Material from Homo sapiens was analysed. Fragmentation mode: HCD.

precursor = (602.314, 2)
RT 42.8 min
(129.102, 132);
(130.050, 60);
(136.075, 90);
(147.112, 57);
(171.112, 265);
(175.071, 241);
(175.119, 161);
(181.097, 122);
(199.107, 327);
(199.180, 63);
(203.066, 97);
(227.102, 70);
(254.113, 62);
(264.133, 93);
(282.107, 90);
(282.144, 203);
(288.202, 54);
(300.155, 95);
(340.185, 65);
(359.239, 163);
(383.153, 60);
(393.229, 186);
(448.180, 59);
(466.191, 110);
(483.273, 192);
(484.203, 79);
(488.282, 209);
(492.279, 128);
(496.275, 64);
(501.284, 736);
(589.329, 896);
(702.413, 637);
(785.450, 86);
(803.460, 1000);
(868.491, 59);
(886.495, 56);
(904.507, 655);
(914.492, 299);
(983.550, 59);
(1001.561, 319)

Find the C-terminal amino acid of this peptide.
R, arginine.

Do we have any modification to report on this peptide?
No modifications to list.

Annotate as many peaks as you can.
  171.112 internal PT-CO
  175.071 a2+
  175.119 y1+
  181.097 internal PT-H2O
  199.107 internal PT
  203.066 b2+
  282.107 b3-H2O+
  282.144 internal PTT-H2O
  288.202 y2+
  300.155 internal PTT
  359.239 y3+
  383.153 b4-H2O+
  393.229 y7-H2O++
  484.203 b5-H2O+
  488.282 y4+
  492.279 y9-H2O++
  501.284 y9++
  589.329 y5+
  702.413 y6+
  785.450 y7-H2O+
  803.460 y7+
  886.495 y8-H2O+
  904.507 y8+
  983.550 y9-H2O+
  1001.561 y9+

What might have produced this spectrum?
DSPTTLTEALR
Reliability: near certain, 99%
Also possible: none close

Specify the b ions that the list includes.
b2.

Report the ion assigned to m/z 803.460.
You are looking at y7+ at m/z 803.460, which corresponds to the last 7 residues (TLTEALR), charge 1+.

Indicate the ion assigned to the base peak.
m/z: 803.460 | Ion: y7+ | Description: the last 7 residues (TLTEALR), charge 1+